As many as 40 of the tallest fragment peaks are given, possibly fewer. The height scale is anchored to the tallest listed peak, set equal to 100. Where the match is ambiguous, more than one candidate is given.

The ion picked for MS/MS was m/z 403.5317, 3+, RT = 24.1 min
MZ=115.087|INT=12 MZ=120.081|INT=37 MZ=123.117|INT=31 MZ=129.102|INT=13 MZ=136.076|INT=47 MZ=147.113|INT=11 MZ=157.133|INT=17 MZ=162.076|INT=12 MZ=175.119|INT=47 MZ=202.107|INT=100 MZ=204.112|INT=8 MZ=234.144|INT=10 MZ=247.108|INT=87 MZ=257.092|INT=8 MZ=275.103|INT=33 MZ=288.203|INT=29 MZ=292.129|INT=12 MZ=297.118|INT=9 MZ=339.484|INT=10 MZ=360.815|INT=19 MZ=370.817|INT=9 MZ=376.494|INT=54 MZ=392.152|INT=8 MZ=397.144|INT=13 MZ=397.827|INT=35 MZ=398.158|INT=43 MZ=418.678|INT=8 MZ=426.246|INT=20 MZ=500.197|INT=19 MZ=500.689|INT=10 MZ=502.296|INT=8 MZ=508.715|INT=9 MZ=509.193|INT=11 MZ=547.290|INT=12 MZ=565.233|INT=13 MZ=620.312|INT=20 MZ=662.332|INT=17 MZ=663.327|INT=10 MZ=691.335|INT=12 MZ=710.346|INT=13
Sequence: HGSDPAFAPGPR [probable, 90%]
Theoretical neutral mass: 1207.5734 Da; Intensity explained: 14%; Cleavages seen: 4 of 11; Protein's organism: Homo sapiens; Measured neutral mass: 1207.573 Da; Residues the ladder does not order: H1-D4, P5-A6, F7-A8, P9-P11
Peaks accounted for:
MZ=115.087|INT=12(?) MZ=120.081|INT=37(imm F) MZ=123.117|INT=31(?) MZ=129.102|INT=13(?) MZ=136.076|INT=47(?) MZ=147.113|INT=11(?) MZ=157.133|INT=17(?) MZ=162.076|INT=12(?) MZ=175.119|INT=47(y1) MZ=202.107|INT=100(?) MZ=204.112|INT=8(?) MZ=234.144|INT=10(?) MZ=247.108|INT=87(?) MZ=257.092|INT=8(?) MZ=275.103|INT=33(?) MZ=288.203|INT=29(?) MZ=292.129|INT=12(?) MZ=297.118|INT=9(?) MZ=339.484|INT=10(?) MZ=360.815|INT=19(?) MZ=370.817|INT=9(?) MZ=376.494|INT=54(?) MZ=392.152|INT=8(?) MZ=397.144|INT=13(b4) MZ=397.827|INT=35(?) MZ=398.158|INT=43(?) MZ=418.678|INT=8(?) MZ=426.246|INT=20(y4) MZ=500.197|INT=19(?) MZ=500.689|INT=10(?) MZ=502.296|INT=8(?) MZ=508.715|INT=9(?) MZ=509.193|INT=11(?) MZ=547.290|INT=12(?) MZ=565.233|INT=13(b6) MZ=620.312|INT=20(?) MZ=662.332|INT=17(?) MZ=663.327|INT=10(?) MZ=691.335|INT=12(?) MZ=710.346|INT=13(?)

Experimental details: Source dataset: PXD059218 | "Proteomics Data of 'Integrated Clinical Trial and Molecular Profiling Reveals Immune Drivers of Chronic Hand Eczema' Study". The origin of the sample is Homo sapiens. Experimental condition: material: skin. The sample was digested using trypsin. Instrument used: Orbitrap Exploris 480. Fragmentation used: HCD.